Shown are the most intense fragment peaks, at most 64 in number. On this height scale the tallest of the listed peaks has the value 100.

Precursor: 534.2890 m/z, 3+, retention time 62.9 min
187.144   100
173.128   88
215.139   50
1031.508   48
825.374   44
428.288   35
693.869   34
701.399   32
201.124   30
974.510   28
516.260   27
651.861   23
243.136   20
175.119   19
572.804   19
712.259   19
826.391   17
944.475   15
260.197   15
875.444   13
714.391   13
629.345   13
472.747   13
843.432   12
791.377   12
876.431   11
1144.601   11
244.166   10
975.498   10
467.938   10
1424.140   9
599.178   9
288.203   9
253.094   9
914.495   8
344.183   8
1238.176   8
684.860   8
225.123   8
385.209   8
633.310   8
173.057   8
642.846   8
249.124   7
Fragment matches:
244.166 → y2
714.391 → y6
843.432 → y7
472.747 → y8^2
1031.508 → y9
516.260 → y9^2
1144.601 → y10
572.804 → y10^2
629.345 → y11^2
693.869 → y12^2
215.139 → b2
344.183 → b3
684.860 → y12-18^2
187.144 → a2
173.128 → int IS-28
201.124 → int IS
225.123 → int LE-18
243.136 → int LE
Proposed peptide: TLELISTEGERQPK
Certainty: high
Mods: none
Calculated monoisotopic mass: 1599.8468 Da
Cleavages seen: 8 of 13
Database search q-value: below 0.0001
Protein match: Nuclear pore complex protein Nup214 (Nup214, Q80U93)
Location: 416-429
Order taken from the database: T1-L2, G9-Q12, P13-K14

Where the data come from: Sample organism: Mus musculus. The proteins were cleaved with trypsin. Instrument: Orbitrap Exploris 480 (fragmentation by HCD).